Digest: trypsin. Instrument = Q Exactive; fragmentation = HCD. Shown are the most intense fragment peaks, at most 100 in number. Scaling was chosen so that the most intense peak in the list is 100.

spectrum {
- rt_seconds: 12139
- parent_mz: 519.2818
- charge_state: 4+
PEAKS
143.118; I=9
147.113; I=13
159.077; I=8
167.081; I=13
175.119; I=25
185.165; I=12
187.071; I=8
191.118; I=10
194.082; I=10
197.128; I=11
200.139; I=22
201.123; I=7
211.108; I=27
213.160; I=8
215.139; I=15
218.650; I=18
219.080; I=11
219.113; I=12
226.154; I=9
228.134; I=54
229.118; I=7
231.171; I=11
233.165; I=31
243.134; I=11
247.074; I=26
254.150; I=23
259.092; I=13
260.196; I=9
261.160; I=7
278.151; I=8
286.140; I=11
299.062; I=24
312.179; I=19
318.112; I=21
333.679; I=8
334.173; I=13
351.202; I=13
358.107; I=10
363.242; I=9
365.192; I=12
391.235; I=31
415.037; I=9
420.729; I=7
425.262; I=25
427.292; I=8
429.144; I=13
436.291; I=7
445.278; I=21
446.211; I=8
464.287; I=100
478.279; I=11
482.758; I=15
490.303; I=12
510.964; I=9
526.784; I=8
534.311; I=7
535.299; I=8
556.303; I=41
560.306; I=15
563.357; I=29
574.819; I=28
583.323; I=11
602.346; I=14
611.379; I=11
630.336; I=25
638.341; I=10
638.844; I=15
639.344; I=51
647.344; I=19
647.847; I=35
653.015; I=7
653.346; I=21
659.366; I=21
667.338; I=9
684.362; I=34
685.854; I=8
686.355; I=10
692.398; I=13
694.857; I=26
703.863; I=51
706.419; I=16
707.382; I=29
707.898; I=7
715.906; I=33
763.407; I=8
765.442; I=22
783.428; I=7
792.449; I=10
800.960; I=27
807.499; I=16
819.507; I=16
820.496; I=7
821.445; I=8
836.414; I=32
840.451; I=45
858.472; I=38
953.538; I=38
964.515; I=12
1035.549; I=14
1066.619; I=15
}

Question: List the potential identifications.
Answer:
- VQMDAVINHLLGVQMLHR (confidence 99%)

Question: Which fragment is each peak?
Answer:
- y1, 175.12
- a2, 200.14
- b2-NH3, 211.11
- b2, 228.13
- int. DAV, 286.14
- y2, 312.18
- int. MDA, 318.11
- y5-NH3++, 334.17
- int. INH, 365.19
- y7++, 420.73
- y3, 425.26
- int. INHL, 478.28
- y14+++, 534.31
- y4, 556.30
- y10++, 602.35
- y11++, 659.37
- y5-NH3, 667.34
- y5, 684.36
- y12++, 715.91
- y13++, 765.44
- y6, 783.43
- y14-NH3++, 792.45
- y14++, 800.96
- y7, 840.45
- y15++, 858.47
- y8, 953.54
- y9, 1066.62